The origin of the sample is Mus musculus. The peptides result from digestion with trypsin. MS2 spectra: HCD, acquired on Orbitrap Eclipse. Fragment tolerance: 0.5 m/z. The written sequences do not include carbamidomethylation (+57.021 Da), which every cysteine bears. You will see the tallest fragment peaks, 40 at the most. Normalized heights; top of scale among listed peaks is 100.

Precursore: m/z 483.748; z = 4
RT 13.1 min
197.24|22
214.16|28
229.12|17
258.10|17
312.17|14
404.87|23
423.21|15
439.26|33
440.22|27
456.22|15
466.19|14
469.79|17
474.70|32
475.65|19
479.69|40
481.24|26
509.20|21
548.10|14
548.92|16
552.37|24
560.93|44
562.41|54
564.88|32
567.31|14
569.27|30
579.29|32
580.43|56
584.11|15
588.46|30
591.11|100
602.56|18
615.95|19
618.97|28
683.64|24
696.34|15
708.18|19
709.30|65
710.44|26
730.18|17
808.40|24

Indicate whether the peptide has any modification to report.
No modification to report.

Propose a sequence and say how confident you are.
GRPQQEVQAHAAAPENTK
Confidence: 99%
Close rivals: nothing close

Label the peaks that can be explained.
562.41 [b16+++] | 439.26 [b4] | 569.27 [y11++] | 588.46 [y5] | 214.16 [b2] | 618.97 [y12++] | 683.64 [y13++] | 469.79 [y9++] | 456.22 [y13+++] | 696.34 [b6] | 567.31 [b5]